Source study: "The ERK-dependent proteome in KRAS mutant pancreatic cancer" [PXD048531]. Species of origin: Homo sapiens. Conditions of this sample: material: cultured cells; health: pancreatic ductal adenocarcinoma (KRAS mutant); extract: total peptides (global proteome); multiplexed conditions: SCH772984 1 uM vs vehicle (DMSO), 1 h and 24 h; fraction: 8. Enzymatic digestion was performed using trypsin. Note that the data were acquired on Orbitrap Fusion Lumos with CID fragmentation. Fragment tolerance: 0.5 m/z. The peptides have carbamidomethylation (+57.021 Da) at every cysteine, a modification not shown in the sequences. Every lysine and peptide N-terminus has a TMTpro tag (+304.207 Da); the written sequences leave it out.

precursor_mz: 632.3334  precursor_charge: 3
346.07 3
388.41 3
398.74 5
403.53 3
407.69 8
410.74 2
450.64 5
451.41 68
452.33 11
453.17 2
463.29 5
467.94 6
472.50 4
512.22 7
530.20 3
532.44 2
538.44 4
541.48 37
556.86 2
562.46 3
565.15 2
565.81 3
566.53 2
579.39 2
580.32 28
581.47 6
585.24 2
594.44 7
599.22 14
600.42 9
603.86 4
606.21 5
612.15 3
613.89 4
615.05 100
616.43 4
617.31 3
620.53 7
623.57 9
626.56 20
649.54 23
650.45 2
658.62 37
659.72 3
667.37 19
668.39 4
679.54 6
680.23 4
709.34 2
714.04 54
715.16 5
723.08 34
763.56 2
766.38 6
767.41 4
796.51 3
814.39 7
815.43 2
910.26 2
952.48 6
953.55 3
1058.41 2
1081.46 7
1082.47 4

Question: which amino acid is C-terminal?
That is lysine (K).

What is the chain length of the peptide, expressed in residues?
10 amino acid residues.

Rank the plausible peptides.
TCLSWEFSEK
Probability correct: 99%

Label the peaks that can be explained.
[(451.41, "y1 +K"), (580.32, "y2 +E"), (667.37, "y3 +S"), (814.39, "y4 +F"), (766.38, "b4"), (952.48, "b5 +W"), (1081.46, "b6 +E"), (541.48, "b6++"), (615.05, "b7++ +F"), (658.62, "b8++ +S"), (723.08, "b9++ +E"), (649.54, "b8-H2O++"), (714.04, "b9-H2O++"), (626.56, "parent-H2O+++"), (452.33, "y1 13C"), (581.47, "y2 13C"), (668.39, "y3 13C"), (767.41, "b4 13C"), (815.43, "y4 13C"), (953.55, "b5 13C"), (1082.47, "b6 13C")]

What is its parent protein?
DNA excision repair protein ERCC-6-like (ERCC6L, Q2NKX8), residues 997 to 1006.

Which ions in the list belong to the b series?
b4, b5, b6, b7, b8 and b9.

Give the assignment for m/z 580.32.
mz=580.32; ion=y2; description=the last 2 residues (EK), charge 1+

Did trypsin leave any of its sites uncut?
None.